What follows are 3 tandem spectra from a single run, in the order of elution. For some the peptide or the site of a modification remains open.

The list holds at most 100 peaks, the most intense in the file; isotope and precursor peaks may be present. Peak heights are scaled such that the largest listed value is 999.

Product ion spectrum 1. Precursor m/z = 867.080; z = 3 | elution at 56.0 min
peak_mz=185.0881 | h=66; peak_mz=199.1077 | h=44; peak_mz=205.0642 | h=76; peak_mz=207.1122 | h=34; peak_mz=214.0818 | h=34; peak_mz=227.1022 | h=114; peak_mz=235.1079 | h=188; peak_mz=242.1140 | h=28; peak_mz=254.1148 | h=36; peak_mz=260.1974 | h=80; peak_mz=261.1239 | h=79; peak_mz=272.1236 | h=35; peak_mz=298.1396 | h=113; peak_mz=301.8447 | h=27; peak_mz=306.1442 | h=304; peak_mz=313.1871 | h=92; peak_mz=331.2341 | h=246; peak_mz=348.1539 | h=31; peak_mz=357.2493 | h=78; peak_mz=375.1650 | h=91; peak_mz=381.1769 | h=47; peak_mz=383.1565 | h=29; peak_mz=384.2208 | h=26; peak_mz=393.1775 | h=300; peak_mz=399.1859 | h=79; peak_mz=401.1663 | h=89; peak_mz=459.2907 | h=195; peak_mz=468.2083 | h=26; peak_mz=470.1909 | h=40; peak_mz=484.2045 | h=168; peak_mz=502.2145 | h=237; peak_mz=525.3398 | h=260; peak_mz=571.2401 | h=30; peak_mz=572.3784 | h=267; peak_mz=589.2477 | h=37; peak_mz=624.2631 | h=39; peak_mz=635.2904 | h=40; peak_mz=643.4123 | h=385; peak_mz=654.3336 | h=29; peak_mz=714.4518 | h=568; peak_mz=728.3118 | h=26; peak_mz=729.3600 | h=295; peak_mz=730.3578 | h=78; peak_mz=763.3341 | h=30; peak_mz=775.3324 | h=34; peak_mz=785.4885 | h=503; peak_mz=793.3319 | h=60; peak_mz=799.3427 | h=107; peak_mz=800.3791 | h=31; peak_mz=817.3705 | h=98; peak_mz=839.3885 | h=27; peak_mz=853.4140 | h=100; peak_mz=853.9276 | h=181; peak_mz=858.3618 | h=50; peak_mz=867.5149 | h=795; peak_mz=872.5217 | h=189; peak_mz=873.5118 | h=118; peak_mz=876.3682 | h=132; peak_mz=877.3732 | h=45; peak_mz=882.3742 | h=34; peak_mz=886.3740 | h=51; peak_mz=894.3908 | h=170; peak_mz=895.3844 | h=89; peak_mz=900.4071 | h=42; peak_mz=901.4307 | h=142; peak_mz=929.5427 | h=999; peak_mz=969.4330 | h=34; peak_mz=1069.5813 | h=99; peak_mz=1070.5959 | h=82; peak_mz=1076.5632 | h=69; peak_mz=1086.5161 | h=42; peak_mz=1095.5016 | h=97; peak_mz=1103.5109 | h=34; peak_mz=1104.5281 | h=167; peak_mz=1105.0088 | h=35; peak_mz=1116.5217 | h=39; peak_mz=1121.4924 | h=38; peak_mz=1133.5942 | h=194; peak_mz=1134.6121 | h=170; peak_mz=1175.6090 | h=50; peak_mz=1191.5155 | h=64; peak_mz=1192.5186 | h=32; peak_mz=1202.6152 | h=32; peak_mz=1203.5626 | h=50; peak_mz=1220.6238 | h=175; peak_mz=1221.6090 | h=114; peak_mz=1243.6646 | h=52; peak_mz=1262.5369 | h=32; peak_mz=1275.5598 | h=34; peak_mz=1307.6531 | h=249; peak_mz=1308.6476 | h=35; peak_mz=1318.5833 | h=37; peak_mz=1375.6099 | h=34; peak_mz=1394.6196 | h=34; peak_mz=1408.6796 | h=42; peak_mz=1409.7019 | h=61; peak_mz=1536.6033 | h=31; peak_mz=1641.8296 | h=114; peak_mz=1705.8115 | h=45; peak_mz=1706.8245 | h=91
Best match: SAFSPSSETPEATSSGM(ox)GSAAALQALK [secure, 99%]
Intensity explained: 61%
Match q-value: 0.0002
Peptide ends: one end was not made by the enzyme
Assigned peaks:
260.1974 → y2
331.2341 → y3
459.2907 → y4
572.3784 → y5
643.4123 → y6
714.4518 → y7
785.4885 → y8
872.5217 → y9
929.5427 → y10
1076.5632 → y11
1133.5942 → y12
1220.6238 → y13
1307.6531 → y14
654.3336 → y14++
1408.6796 → y15
1705.8115 → y18
853.4140 → y18++
306.1442 → b3
393.1775 → b4
793.3319 → b8
894.3908 → b9
1191.5155 → b12
1202.6152 → y13-H2O
1243.6646 → y14-CH4SO
1095.5016 → y23-NH3++
375.1650 → b4-H2O
775.3324 → b8-H2O
876.3682 → b9-H2O
199.1077 → TP internal
205.0642 → GM(ox) internal
207.1122 → FS-CO internal
227.1022 → PE internal
235.1079 → FS internal
254.1148 → SPS-H2O internal
272.1236 → SPS internal
298.1396 → PEA internal
313.1871 → ALQ internal
384.2208 → AALQ internal
399.1859 → TPEA internal
401.1663 → PSSE internal
502.2145 → PSSET internal
877.3732 → b9-H2O 13C
1192.5186 → b12 13C
1308.6476 → y14 13C
1706.8245 → y18 13C

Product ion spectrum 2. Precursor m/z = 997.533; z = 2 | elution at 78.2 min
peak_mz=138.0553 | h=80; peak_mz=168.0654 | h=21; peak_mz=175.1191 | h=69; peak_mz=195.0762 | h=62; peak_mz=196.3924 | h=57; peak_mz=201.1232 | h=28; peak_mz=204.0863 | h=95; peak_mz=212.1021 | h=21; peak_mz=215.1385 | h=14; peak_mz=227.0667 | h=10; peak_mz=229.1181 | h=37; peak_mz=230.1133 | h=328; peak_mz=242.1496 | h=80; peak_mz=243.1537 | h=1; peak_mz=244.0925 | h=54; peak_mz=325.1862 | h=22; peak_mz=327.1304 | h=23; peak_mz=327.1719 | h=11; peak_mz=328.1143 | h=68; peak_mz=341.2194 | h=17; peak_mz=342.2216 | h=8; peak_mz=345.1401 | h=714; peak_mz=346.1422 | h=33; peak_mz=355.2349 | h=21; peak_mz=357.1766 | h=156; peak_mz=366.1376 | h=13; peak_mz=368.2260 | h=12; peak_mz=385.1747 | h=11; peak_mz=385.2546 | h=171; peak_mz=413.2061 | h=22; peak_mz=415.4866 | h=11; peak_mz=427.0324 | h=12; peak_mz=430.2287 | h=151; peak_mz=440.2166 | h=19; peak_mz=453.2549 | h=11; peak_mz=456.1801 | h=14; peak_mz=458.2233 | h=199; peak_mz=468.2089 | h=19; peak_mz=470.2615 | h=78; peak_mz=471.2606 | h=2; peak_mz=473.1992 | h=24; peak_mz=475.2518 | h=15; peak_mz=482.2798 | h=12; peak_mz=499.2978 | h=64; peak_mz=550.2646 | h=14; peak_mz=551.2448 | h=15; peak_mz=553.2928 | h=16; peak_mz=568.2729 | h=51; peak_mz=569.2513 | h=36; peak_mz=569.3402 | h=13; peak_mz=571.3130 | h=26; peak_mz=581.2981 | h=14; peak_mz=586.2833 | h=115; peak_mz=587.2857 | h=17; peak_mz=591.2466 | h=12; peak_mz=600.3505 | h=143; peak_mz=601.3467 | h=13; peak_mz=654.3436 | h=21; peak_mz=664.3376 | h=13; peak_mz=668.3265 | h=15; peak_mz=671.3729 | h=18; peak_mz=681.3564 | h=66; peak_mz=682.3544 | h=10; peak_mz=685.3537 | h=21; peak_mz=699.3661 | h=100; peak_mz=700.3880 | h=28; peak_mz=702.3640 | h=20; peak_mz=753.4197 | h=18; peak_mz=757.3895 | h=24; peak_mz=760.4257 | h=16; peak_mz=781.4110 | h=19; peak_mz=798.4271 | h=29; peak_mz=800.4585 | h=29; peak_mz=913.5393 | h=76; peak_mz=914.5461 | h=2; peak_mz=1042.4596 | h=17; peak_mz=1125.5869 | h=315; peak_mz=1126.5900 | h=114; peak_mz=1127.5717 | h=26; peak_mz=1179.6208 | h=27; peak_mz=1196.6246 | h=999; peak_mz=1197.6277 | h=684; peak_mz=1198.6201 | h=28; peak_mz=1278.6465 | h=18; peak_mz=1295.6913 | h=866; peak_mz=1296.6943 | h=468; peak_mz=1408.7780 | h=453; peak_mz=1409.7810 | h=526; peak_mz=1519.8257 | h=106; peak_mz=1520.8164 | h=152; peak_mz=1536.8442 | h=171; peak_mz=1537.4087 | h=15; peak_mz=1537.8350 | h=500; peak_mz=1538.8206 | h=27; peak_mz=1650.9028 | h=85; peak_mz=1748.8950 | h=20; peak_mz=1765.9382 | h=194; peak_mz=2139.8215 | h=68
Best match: TQDIQLVAD(-h2o)DLTVTNPIR [uncertain, 45%] / TQDIQLVADD(-h2o)LTVTNPIR [uncertain, 45%]
Localization is not certain.
Assigned peaks for the first candidate:
175.1191 → y1
385.2546 → y3
499.2978 → y4
600.3505 → y5
800.4585 → y7
913.5393 → y8
1125.5869 → y10
1196.6246 → y11
1295.6913 → y12
1408.7780 → y13
1536.8442 → y14
230.1133 → b2
345.1401 → b3
458.2233 → b4
586.2833 → b5
699.3661 → b6
798.4271 → b7
368.2260 → y3-NH3
212.1021 → b2-H2O
327.1304 → b3-H2O
328.1143 → b3-NH3
440.2166 → b4-H2O
568.2729 → b5-H2O
569.2513 → b5-NH3
681.3564 → b6-H2O
781.4110 → b7-NH3
430.2287 → a4
671.3729 → a6
201.1232 → TV internal
215.1385 → LT internal
229.1181 → DI internal
242.1496 → IQ internal
244.0925 → QD internal
325.1862 → NPI internal
341.2194 → QLV internal
355.2349 → IQL internal
357.1766 → QDI internal
470.2615 → DIQL internal
243.1537 → IQ internal 13C
342.2216 → QLV internal 13C
346.1422 → b3 13C
471.2606 → DIQL internal 13C
587.2857 → b5 13C
682.3544 → b6-H2O 13C
914.5461 → y8 13C
1126.5900 → y10 13C
1197.6277 → y11 13C
1296.6943 → y12 13C
1409.7810 → y13 13C

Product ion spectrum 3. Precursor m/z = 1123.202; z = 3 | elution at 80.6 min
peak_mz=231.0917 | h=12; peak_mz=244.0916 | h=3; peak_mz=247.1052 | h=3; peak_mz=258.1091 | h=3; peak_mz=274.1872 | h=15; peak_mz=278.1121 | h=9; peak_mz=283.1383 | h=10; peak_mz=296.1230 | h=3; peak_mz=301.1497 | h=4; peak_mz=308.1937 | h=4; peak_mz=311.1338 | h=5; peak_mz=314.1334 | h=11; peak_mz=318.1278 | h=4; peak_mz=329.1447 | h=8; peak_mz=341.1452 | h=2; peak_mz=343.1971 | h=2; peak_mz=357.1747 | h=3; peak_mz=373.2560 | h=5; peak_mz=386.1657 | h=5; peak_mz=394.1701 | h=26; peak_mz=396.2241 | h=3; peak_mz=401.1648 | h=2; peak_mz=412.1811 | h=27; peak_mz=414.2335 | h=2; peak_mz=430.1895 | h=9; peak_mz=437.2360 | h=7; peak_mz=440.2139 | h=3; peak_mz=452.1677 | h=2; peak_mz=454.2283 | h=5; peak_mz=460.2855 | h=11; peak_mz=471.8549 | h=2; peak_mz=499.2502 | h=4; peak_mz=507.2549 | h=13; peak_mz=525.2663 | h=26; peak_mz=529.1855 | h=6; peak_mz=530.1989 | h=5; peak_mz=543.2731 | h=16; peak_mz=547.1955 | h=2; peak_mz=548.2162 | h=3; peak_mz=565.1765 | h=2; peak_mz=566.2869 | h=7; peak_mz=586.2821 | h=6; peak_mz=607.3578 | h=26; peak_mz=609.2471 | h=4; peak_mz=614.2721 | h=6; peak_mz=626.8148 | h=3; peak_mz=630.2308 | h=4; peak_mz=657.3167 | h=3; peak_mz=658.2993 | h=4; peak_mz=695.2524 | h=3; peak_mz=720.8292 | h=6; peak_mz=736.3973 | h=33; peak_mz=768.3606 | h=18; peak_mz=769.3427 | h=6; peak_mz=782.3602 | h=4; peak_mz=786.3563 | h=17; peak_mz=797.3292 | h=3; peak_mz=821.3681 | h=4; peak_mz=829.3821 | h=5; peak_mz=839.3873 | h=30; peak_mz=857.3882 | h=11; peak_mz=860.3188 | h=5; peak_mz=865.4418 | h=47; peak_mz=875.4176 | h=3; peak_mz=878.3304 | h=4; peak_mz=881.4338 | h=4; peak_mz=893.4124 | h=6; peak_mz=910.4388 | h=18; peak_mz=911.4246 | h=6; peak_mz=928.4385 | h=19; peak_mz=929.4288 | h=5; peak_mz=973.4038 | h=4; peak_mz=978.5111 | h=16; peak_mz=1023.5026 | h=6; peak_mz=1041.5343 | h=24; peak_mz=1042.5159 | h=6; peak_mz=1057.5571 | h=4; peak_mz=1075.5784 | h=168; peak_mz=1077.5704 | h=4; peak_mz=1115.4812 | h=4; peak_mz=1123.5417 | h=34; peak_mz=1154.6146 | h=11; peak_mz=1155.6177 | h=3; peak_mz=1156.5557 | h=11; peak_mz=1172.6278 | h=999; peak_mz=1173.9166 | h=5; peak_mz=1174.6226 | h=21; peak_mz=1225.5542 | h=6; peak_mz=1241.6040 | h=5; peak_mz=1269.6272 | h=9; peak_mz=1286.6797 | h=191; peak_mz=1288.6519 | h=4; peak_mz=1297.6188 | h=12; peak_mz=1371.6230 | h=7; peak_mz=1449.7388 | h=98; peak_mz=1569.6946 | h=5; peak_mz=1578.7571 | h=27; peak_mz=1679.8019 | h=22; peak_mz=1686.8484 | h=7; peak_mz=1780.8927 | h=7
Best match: EAGATLN(deam)QAAIDSQSETTEYNPPIEEFSVVR [favoured, 70%] / EAGATLNQ(deam)AAIDSQSETTEYNPPIEEFSVVR [outside chance, 25%]
Localization is not certain.
Assigned peaks for the first candidate:
274.1872 → y2
373.2560 → y3
460.2855 → y4
607.3578 → y5
736.3973 → y6
865.4418 → y7
978.5111 → y8
1075.5784 → y9
1172.6278 → y10
1286.6797 → y11
1449.7388 → y12
1578.7571 → y13
1679.8019 → y14
1780.8927 → y15
258.1091 → b3
329.1447 → b4
430.1895 → b5
543.2731 → b6
658.2993 → b7
786.3563 → b8
857.3882 → b9
928.4385 → b10
1041.5343 → b11
1156.5557 → b12
1371.6230 → b14
1057.5571 → y9-H2O
1154.6146 → y10-H2O
1269.6272 → y11-NH3
311.1338 → b4-H2O
412.1811 → b5-H2O
525.2663 → b6-H2O
768.3606 → b8-H2O
769.3427 → b8-NH3
839.3873 → b9-H2O
910.4388 → b10-H2O
911.4246 → b10-NH3
1023.5026 → b11-H2O
1225.5542 → b13-H2O
1569.6946 → b16-H2O
301.1497 → a4
244.0916 → N(deam)Q internal
278.1121 → YN internal
308.1937 → PPI internal
318.1278 → SET internal
343.1971 → GATL internal
357.1747 → LN(deam)Q internal
386.1657 → N(deam)QAA internal
437.2360 → PPIE internal
1155.6177 → y10-H2O 13C

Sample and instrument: The material is from Sordaria macrospora. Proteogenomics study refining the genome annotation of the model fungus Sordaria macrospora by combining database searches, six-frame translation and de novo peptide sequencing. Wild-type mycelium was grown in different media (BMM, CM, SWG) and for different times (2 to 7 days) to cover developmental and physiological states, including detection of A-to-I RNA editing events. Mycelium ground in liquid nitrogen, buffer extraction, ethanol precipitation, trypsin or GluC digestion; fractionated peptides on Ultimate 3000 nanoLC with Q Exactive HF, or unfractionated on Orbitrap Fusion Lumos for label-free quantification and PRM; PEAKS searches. Sample conditions: strain: R19027 (wild type); genotype: wild type; genome: PRJNA391581; material: mycelium; time: 7 days; medium: BMM liquid medium; method: trypsin digestion, pH 8. The proteins were cleaved with trypsin.